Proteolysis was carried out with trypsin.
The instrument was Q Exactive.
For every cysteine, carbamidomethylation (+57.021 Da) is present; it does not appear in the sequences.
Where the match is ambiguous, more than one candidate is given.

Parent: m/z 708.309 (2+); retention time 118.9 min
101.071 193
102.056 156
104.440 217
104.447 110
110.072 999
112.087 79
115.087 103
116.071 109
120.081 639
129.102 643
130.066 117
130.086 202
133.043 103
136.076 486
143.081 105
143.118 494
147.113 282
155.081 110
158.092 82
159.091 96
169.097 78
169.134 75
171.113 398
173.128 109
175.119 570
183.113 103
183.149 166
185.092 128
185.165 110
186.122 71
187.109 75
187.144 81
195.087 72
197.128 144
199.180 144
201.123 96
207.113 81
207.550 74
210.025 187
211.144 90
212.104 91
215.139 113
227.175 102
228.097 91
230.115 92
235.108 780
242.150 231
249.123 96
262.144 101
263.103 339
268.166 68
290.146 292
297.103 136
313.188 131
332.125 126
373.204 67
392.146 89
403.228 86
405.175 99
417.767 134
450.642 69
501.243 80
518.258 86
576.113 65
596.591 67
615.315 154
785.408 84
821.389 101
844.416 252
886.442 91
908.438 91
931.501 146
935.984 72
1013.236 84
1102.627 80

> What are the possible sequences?
DFSSASGM[Oxidation]VIDDR (99%)

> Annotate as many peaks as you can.
immonium R-NH3 at 112.087; immonium F at 120.081; y1-NH3 at 158.092; y1 at 175.119; a2 at 235.108; b2 at 263.103; y2 at 290.146; b3-H2O at 332.125; y3 at 405.175; y4 at 518.258; y7 at 821.389; y8-CH4SO at 844.416

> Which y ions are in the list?
y1, y2, y3, y4 and y7.

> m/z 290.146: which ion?
m/z 290.146: y2, the last 2 residues (DR), charge 1+.

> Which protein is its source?
Outer membrane protein assembly factor BamB (bamB, A0ABR4RC21), residues 274 to 286.